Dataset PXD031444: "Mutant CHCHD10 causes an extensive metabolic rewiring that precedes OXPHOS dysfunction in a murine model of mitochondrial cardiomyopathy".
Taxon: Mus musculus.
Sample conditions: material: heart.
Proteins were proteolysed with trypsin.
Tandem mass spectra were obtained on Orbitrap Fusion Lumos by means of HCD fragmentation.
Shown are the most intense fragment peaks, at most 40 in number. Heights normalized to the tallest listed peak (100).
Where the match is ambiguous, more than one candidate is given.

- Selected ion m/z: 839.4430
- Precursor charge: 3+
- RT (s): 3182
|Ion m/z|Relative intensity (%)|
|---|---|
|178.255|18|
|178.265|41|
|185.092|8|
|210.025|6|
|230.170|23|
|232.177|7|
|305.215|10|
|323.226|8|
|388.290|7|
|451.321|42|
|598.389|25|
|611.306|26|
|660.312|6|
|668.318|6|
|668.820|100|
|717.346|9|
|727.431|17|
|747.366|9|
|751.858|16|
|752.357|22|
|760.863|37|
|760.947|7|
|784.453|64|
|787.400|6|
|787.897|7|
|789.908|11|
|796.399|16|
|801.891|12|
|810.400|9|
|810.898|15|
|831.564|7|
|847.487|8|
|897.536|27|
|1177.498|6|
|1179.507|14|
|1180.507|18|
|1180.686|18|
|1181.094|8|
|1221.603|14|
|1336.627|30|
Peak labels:
ion	m/z
y1 +K(tmtpro)	451.32
y2 +F	598.39
y3 +E	727.43
y4 +G	784.45
y5 +I	897.54
y8 +PSV	1180.69
b8	1221.60
b8^2+	611.31
b9 +D	1336.63
b9^2+	668.82
b10^2+ +P	717.35
b11^2+ +S	760.86
b12^2+ +V	810.40
b9-17^2+	660.31
b11-18^2+	751.86
internal PS	185.09
cleaved tag	305.22
b11-18^2+ M+1	752.36
b12^2+ M+1	810.90
Ranking:
#1 (tmtpro)-GRTQEETDDPSVIGEFK(tmtpro) (prob. 99%)
Molecular formula: C96[13C]14H176N24[15N]4O38
Calculated monoisotopic mass: 2515.3051 Da
Mass error: +0.8 ppm
Matched intensity: 67%
From protein: Dysferlin (Dysf, Q9ESD7)
Neutral mass: 2515.307 Da
Stretches of unproven order: G1-D8